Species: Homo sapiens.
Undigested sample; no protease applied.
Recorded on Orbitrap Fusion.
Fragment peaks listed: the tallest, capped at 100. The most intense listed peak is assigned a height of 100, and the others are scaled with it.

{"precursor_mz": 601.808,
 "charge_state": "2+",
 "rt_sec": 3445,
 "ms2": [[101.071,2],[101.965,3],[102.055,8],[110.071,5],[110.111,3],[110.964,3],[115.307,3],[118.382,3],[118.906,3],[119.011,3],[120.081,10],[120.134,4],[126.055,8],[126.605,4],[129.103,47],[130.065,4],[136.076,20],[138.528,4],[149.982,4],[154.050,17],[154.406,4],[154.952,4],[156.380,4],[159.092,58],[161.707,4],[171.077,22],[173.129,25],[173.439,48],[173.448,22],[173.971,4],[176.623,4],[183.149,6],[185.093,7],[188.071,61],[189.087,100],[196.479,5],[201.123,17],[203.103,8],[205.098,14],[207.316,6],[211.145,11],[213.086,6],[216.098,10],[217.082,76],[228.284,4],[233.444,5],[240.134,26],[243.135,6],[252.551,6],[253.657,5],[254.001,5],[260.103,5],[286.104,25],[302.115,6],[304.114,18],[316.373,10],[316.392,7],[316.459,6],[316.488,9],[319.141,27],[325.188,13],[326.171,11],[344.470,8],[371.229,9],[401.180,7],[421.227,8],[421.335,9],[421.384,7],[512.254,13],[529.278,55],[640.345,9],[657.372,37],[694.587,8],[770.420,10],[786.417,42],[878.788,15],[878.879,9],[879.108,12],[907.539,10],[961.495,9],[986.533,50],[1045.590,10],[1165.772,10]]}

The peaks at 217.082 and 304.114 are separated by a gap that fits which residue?
A gap of 87.032 fits serine (S), residue mass 87.032.

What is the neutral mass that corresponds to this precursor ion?
(m/z − 1.00728) × 2 = 1201.601 Da.

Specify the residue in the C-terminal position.
Tryptophan, W.

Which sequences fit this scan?
SESLEKPLNW
Posterior probability: 99%
Also possible: none found

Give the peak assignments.
205.098 y1
319.141 y2
529.278 y4
657.372 y5
786.417 y6
986.533 y8
217.082 b2
304.114 b3
302.115 y2-17
512.254 y4-17
640.345 y5-17
286.104 b3-18
189.087 a2
173.129 internal SL-28
183.149 internal PL-28
201.123 internal SL
211.145 internal PL
243.135 internal LE
325.188 internal PLN
371.229 internal LEK
102.055 imm E
159.092 imm W

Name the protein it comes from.
Phospholipase ABHD3 (ABHD3, Q8WU67), residues 255 to 264.

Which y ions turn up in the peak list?
y1, y2, y4, y5, y6 and y8.

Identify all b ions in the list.
b2 and b3.

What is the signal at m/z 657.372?
m/z 657.372 is labelled y5, which refers to the last 5 residues (KPLNW), charge 1+.